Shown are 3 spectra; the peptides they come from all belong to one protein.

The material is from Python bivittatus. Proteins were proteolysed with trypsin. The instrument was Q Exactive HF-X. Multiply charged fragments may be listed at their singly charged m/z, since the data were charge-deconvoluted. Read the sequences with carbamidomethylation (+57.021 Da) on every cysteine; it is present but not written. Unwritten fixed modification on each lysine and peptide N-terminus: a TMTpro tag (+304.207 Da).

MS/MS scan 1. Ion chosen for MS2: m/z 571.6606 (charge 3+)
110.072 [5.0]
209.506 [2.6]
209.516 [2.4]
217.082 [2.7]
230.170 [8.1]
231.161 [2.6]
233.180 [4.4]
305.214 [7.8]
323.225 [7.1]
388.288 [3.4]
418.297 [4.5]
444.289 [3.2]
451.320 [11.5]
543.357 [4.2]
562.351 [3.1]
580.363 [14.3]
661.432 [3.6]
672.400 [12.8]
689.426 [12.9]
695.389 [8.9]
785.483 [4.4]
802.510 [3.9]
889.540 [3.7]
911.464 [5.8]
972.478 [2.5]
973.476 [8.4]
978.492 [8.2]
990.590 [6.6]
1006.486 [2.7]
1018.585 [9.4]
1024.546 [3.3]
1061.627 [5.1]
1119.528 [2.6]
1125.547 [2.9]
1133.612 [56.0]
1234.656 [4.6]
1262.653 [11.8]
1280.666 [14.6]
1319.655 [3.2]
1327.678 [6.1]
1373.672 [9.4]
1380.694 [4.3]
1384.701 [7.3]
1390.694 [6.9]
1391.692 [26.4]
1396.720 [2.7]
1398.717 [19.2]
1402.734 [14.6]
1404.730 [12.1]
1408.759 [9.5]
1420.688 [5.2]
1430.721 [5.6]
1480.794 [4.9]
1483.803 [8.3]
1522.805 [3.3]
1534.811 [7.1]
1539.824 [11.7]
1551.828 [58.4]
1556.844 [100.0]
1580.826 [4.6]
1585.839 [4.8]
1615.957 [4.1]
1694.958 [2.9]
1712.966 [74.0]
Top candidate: RVELSEDEK
Probability: 99%
Peaks accounted for:
110.072 [5.0] ?
209.506 [2.6] ?
209.516 [2.4] ?
217.082 [2.7] ?
230.170 [8.1] ?
231.161 [2.6] b_1^2+
233.180 [4.4] ?
305.214 [7.8] intact tag
323.225 [7.1] ?
388.288 [3.4] ?
418.297 [4.5] ?
444.289 [3.2] ?
451.320 [11.5] y_1
543.357 [4.2] b_2-NH3
562.351 [3.1] y_2-H2O
580.363 [14.3] y_2
661.432 [3.6] a_3
672.400 [12.8] b_3-NH3
689.426 [12.9] b_3
695.389 [8.9] y_3
785.483 [4.4] b_4-NH3
802.510 [3.9] b_4
889.540 [3.7] b_5
911.464 [5.8] y_5
972.478 [2.5] ?
973.476 [8.4] ?
978.492 [8.2] ?
990.590 [6.6] a_6
1006.486 [2.7] ?
1018.585 [9.4] b_6
1024.546 [3.3] y_6
1061.627 [5.1] ?
1119.528 [2.6] ?
1125.547 [2.9] ?
1133.612 [56.0] b_7
1234.656 [4.6] y_8-H2O
1262.653 [11.8] b_8
1280.666 [14.6] ?
1319.655 [3.2] ?
1327.678 [6.1] ?
1373.672 [9.4] ?
1380.694 [4.3] ?
1384.701 [7.3] ?
1390.694 [6.9] ?
1391.692 [26.4] ?
1396.720 [2.7] ?
1398.717 [19.2] ?
1402.734 [14.6] ?
1404.730 [12.1] ?
1408.759 [9.5] ?
1420.688 [5.2] ?
1430.721 [5.6] ?
1480.794 [4.9] ?
1483.803 [8.3] ?
1522.805 [3.3] ?
1534.811 [7.1] ?
1539.824 [11.7] ?
1551.828 [58.4] ?
1556.844 [100.0] ?
1580.826 [4.6] ?
1585.839 [4.8] ?
1615.957 [4.1] ?
1694.958 [2.9] ?
1712.966 [74.0] p

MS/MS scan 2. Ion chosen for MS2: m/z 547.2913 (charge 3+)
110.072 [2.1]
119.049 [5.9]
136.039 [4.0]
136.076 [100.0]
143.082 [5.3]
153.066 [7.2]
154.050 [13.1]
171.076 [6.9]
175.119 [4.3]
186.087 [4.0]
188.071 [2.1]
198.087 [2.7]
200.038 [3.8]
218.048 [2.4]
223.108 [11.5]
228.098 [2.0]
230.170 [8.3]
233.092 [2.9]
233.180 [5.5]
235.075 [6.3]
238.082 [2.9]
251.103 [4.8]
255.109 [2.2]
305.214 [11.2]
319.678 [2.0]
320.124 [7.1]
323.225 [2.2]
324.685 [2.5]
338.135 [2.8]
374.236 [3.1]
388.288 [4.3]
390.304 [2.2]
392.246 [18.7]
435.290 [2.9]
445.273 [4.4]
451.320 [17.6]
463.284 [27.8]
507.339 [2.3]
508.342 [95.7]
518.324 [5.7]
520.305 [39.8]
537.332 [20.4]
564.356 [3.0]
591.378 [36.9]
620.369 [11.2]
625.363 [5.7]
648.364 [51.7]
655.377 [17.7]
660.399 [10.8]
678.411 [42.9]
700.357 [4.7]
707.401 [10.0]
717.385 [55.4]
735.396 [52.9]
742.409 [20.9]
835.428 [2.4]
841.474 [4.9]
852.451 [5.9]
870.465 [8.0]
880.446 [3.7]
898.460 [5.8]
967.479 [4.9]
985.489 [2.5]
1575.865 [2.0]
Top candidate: SAGQSYSM(ox)GK
Probability: 99%
Peaks accounted for:
110.072 [2.1] ?
119.049 [5.9] ?
136.039 [4.0] ?
136.076 [100.0] imm(Y)
143.082 [5.3] ?
153.066 [7.2] ?
154.050 [13.1] ?
171.076 [6.9] ?
175.119 [4.3] ?
186.087 [4.0] int(GQ)
188.071 [2.1] ?
198.087 [2.7] ?
200.038 [3.8] ?
218.048 [2.4] ?
223.108 [11.5] int(SY-CO)
228.098 [2.0] ?
230.170 [8.3] ?
233.092 [2.9] int(SY-H2O)
233.180 [5.5] ?
235.075 [6.3] int(SM(ox))
238.082 [2.9] ?
251.103 [4.8] int(SY)
255.109 [2.2] ?
305.214 [11.2] intact tag
319.678 [2.0] y_3-NH3^2+
320.124 [7.1] int(SYS-H2O)
323.225 [2.2] ?
324.685 [2.5] ?
338.135 [2.8] int(SYS)
374.236 [3.1] ?
388.288 [4.3] ?
390.304 [2.2] ?
392.246 [18.7] b_1
435.290 [2.9] a_2
445.273 [4.4] b_2-H2O
451.320 [17.6] y_1
463.284 [27.8] b_2
507.339 [2.3] ?
508.342 [95.7] y_2
518.324 [5.7] ?
520.305 [39.8] b_3
537.332 [20.4] ?
564.356 [3.0] ?
591.378 [36.9] y_3-CH4SO
620.369 [11.2] a_4
625.363 [5.7] ?
648.364 [51.7] b_4
655.377 [17.7] y_3
660.399 [10.8] ?
678.411 [42.9] y_4-CH4SO
700.357 [4.7] ?
707.401 [10.0] a_5
717.385 [55.4] b_5-H2O
735.396 [52.9] b_5
742.409 [20.9] y_4
835.428 [2.4] ?
841.474 [4.9] y_5-CH4SO
852.451 [5.9] ?
870.465 [8.0] a_6
880.446 [3.7] b_6-H2O
898.460 [5.8] b_6
967.479 [4.9] b_7-H2O
985.489 [2.5] b_7
1575.865 [2.0] ?

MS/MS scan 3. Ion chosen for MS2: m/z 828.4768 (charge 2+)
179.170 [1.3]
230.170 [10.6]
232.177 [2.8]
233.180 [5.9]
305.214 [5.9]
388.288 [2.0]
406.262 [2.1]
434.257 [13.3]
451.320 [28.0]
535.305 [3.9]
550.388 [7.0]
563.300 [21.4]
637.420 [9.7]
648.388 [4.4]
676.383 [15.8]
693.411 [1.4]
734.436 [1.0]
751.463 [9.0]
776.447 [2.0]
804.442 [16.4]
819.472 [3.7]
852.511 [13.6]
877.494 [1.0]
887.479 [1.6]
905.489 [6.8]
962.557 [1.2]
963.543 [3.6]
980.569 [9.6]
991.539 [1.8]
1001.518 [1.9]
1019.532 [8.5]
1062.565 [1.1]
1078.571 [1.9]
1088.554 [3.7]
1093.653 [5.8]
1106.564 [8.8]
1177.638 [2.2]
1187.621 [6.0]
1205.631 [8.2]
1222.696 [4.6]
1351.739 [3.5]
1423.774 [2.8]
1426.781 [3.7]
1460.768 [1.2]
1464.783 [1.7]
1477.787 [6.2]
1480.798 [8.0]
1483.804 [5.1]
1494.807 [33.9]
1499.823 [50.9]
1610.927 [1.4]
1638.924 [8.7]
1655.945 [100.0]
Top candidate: EEIQTNSVK
Probability: 99%
Peaks accounted for:
179.170 [1.3] ?
230.170 [10.6] ?
232.177 [2.8] ?
233.180 [5.9] ?
305.214 [5.9] intact tag
388.288 [2.0] ?
406.262 [2.1] a_1
434.257 [13.3] b_1
451.320 [28.0] y_1
535.305 [3.9] a_2
550.388 [7.0] y_2
563.300 [21.4] b_2
637.420 [9.7] y_3
648.388 [4.4] a_3
676.383 [15.8] b_3
693.411 [1.4] ?
734.436 [1.0] y_4-NH3
751.463 [9.0] y_4
776.447 [2.0] a_4
804.442 [16.4] b_4
819.472 [3.7] p-H2O^2+
852.511 [13.6] y_5
877.494 [1.0] a_5
887.479 [1.6] b_5-H2O
905.489 [6.8] b_5
962.557 [1.2] y_6-H2O
963.543 [3.6] y_6-NH3
980.569 [9.6] y_6
991.539 [1.8] a_6
1001.518 [1.9] b_6-H2O
1019.532 [8.5] b_6
1062.565 [1.1] ?
1078.571 [1.9] a_7
1088.554 [3.7] b_7-H2O
1093.653 [5.8] y_7
1106.564 [8.8] b_7
1177.638 [2.2] a_8
1187.621 [6.0] b_8-H2O
1205.631 [8.2] b_8
1222.696 [4.6] y_8
1351.739 [3.5] ?
1423.774 [2.8] ?
1426.781 [3.7] ?
1460.768 [1.2] ?
1464.783 [1.7] ?
1477.787 [6.2] ?
1480.798 [8.0] ?
1483.804 [5.1] ?
1494.807 [33.9] ?
1499.823 [50.9] ?
1610.927 [1.4] ?
1638.924 [8.7] ?
1655.945 [100.0] p

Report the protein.
Xin actin-binding repeat-containing protein 1-like (LOC103065898, A0A9F5MTW9).